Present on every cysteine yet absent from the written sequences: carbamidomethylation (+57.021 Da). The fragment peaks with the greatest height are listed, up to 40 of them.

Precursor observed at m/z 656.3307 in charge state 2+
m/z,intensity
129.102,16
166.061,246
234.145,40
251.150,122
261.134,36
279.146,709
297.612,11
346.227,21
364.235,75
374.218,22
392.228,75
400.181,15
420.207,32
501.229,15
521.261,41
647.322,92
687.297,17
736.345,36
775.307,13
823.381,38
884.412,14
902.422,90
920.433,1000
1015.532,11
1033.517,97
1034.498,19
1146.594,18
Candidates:
1) (+27.99)-HLIPSSQTGESK (0.85)
Modified residues: formylation on the N-terminus; Molecular formula: C55H90N16O21; Share of listed intensity explained: 96%; Bond coverage: 8 of 11; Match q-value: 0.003; Measured neutral mass: 1310.647 Da
Ions assigned:
ion	m/z
y(2)	234.15
y(4)	420.21
y(5)	521.26
y(7)	736.35
y(8)	823.38
y(9)	920.43
y(10)	1033.52
y(11)	1146.59
b(1)	166.06
b(2)	279.15
b(3)	392.23
y(1)-H2O	129.10
y(9)-H2O	902.42
b(2)-H2O	261.13
b(3)-H2O	374.22
a(2)	251.15
a(3)	364.24
p-H2O²⁺	647.32
internal PSSQ	400.18
internal PSSQT	501.23

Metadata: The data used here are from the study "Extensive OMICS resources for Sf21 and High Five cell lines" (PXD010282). The study's record names Spodoptera frugiperda and Trichoplusia ni. Sample details: strain: High Five; material: cells; extract: tryptic peptides, high pH reversed-phase prefractionated; method: MaxQuant Andromeda peak list, HCD FTMS. The protease here was trypsin. Where isotope peaks gave a fragment's charge, it was converted to its singly charged m/z.